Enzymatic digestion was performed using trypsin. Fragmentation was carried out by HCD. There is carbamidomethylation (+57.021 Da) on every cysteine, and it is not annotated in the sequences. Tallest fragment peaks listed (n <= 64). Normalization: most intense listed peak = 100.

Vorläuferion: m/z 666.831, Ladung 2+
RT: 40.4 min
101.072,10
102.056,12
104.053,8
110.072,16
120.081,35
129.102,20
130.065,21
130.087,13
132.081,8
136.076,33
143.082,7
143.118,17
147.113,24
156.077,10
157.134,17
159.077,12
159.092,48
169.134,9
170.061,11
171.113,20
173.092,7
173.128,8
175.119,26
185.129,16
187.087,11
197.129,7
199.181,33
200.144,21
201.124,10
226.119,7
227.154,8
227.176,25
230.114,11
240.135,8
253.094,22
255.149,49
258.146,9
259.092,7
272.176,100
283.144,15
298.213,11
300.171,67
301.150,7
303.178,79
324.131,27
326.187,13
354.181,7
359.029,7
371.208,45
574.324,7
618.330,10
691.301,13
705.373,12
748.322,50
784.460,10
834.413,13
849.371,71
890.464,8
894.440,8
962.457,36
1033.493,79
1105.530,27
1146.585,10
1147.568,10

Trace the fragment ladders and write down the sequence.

The 2+ precursor ion, m/z 666.831, has neutral mass 1331.647 Da.

y-ion series, C-terminus onward, starting at 19.018 (water plus a proton):
y1 175.119: +156.101 = R
y2 303.178: +128.059 = Q
y(n) 691.301: +388.123 = a gap that this step does not resolve
y(n) 748.322: +57.021 = G
y(n) 849.371: +101.049 = T
y(n) 962.457: +113.086 = L/I
y(n) 1033.493: +71.036 = A
y(n) 1146.585: +113.092 = L/I
Last y ion to MH+: 186.07 = W

The b ions, taken from the N-terminus, build up from a proton (1.007):
b2 300.171: +299.164 = a gap consistent with L/I + W
b3 371.208: +71.037 = A

Combined: WLALTG<388.123>QR. These steps give only the mass of each gap. Leu and Ile weigh the same, so both are written L.

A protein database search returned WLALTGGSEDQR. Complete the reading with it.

- GSED: calculated 388.123, observed 388.123
The peptide's calculated mass is 1331.647 Da.

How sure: near certain, 99%
Identified fragments: 272.18 a2, 303.18 y2, 1033.49 y10, 849.37 y8, 300.17 b2, 748.32 y7, 159.09 Imm-W, 371.21 b3, 962.46 y9, 175.12 y1, 157.13 int. LA-CO, 185.13 int. LA, 691.30 y6, 159.08 int. TG, 102.06 Imm-E, 298.21 int. LAL, 1146.59 y11, 101.07 Imm-Q